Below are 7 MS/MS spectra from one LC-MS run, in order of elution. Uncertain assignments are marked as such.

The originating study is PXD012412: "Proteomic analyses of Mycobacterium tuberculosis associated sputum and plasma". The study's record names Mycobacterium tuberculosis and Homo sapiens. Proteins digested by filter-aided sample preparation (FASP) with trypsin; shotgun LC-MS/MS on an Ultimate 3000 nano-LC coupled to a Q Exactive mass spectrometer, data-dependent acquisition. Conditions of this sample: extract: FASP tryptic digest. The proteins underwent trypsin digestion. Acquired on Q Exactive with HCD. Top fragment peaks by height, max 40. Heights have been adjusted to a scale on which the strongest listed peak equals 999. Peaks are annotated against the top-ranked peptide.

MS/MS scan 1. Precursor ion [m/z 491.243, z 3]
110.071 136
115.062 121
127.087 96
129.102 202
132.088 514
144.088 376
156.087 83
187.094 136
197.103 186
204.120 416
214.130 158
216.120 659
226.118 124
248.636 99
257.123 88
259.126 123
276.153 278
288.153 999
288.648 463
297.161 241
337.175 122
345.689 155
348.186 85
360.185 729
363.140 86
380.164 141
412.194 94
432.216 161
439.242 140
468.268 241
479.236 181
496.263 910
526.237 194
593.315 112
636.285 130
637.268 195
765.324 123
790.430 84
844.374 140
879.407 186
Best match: no reliable match

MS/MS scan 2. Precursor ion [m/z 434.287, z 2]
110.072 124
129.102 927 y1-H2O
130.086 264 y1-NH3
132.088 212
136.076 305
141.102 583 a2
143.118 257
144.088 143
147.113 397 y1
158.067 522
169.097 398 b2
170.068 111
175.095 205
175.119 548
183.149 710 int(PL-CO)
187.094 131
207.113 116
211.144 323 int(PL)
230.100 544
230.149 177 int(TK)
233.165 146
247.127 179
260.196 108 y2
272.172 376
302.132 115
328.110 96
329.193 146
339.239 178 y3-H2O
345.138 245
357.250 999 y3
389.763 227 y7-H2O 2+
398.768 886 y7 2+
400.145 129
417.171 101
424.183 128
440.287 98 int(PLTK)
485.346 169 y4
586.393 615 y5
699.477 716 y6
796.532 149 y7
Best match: APLTKPLK (99%)
Bonds covered: 7 of 7
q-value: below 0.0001

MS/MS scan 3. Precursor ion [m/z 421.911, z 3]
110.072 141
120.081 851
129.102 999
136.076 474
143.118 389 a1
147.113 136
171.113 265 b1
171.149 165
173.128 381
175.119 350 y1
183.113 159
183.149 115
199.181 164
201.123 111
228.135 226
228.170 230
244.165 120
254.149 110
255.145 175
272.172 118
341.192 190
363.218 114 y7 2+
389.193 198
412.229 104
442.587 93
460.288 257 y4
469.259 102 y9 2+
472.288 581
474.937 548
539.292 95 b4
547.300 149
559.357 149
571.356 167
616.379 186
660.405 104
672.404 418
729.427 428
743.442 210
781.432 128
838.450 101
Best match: (ac)-KRDPPAPVSVR (95%)
Bonds covered: 5 of 10
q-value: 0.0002

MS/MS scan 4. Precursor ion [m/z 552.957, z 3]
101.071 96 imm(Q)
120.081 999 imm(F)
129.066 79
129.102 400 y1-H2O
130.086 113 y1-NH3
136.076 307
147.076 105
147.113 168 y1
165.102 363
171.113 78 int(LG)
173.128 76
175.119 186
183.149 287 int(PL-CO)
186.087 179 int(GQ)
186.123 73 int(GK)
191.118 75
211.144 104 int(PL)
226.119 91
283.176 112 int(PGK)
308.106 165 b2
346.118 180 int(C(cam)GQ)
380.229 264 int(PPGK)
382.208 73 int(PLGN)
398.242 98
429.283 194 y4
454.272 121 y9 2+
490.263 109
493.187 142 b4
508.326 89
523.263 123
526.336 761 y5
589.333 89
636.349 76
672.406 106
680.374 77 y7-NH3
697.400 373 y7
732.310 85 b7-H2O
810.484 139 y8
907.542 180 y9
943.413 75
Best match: FC(cam)GQLGSPLGNPPGKK (99%)
Bonds covered: 8 of 15
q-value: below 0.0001

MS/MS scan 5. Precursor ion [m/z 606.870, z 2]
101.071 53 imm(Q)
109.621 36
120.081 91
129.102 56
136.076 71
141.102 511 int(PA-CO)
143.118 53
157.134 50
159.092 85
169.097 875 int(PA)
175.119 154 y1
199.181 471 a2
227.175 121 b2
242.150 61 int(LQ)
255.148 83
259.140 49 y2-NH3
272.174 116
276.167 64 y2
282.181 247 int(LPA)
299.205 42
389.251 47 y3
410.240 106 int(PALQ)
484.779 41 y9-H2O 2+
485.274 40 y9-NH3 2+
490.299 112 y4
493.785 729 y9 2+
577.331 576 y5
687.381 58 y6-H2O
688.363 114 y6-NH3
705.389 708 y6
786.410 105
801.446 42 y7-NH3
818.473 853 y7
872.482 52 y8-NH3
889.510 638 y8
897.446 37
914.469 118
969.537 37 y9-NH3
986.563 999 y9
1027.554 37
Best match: LLPALQSTITR (99%)
Bonds covered: 9 of 10
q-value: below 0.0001

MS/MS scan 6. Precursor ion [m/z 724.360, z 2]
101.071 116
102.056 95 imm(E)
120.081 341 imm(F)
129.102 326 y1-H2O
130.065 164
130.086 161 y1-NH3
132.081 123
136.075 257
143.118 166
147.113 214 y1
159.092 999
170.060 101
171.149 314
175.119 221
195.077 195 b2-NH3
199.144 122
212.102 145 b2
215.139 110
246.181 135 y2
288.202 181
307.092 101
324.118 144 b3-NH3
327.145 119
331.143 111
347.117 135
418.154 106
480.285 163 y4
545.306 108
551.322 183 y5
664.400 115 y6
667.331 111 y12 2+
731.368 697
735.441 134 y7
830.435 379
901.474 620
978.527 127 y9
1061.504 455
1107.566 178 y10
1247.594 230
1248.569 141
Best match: NPEENEAIASFVK (99%)
Bonds covered: 10 of 12
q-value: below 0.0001

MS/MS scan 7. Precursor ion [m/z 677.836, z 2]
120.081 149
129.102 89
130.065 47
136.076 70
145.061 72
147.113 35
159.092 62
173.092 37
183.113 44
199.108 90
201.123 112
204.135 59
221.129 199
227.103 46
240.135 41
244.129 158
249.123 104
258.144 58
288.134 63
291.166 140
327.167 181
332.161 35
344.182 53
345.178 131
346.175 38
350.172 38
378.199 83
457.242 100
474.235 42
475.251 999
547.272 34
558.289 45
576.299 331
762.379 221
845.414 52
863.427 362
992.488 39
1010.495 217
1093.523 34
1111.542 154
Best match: no reliable match